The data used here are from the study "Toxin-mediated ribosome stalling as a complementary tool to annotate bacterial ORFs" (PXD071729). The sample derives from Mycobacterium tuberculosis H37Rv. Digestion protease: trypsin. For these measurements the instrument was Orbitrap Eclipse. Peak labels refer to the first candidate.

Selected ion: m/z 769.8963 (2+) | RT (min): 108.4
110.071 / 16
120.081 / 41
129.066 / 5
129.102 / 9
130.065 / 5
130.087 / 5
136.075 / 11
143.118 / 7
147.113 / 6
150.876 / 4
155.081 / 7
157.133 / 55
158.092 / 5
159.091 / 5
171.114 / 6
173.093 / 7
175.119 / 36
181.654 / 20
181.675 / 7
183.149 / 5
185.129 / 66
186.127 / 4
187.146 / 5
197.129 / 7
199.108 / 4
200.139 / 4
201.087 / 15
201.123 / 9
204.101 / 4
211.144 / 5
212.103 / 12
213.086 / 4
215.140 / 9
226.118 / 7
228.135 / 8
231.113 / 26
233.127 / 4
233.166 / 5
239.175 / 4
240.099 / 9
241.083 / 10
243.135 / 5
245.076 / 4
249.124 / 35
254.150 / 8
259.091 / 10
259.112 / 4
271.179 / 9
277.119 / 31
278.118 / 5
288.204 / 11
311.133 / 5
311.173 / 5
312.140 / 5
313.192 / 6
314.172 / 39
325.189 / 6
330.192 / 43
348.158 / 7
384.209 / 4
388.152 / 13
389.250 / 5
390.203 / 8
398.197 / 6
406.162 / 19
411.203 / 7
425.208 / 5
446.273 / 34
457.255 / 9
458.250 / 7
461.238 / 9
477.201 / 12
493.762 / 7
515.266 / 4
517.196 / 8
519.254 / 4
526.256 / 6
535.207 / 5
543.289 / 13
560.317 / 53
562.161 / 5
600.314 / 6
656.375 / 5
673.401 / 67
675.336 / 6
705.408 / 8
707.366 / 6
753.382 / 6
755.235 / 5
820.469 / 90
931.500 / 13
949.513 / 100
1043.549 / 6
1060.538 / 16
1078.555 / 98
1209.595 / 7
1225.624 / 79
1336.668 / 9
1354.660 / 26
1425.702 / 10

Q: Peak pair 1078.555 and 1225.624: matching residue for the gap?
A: That is a gap of 147.069, so it matches phenylalanine (F) (residue mass 147.068).

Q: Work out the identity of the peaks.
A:
175.119	y1+ +R
288.204	y2+ +L
389.250	y3+ +T
446.273	y4+ +G
560.317	y5+ +N
673.401	y6+ +L
820.469	y7+ +F
949.513	y8+ +E
1078.555	y9+ +E
1225.624	y10+ +F
1354.660	y11+ +E
1425.702	y12+ +A
185.129	b2+ +LA
314.172	b3+ +E
461.238	b4+ +F
158.092	y1-NH3+
271.179	y2-NH3+
543.289	y5-NH3+
656.375	y6-NH3+
931.500	y8-H2O+
1060.538	y9-H2O+
157.133	a2+
173.093	internal-AE-CO
187.146	internal-TL-CO
197.129	internal-TL-H2O
200.139	internal-LN-CO
201.087	internal-AE
215.140	internal-TL
228.135	internal-LN
241.083	internal-EE-H2O
249.124	internal-EF-CO
259.091	internal-EE
277.119	internal-EF
348.158	internal-AEF
388.152	internal-EFE-H2O
390.203	internal-EFL
406.162	internal-EFE
477.201	internal-AEFE
535.207	internal-EFEE
120.081	Imm-F

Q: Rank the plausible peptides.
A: LAEFEEFLNGTLR - secure, 99%

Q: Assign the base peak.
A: That peak, m/z 949.513, is y8+: the last 8 residues (EFLNGTLR), charge 1+.

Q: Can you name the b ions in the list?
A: b2, b3 and b4.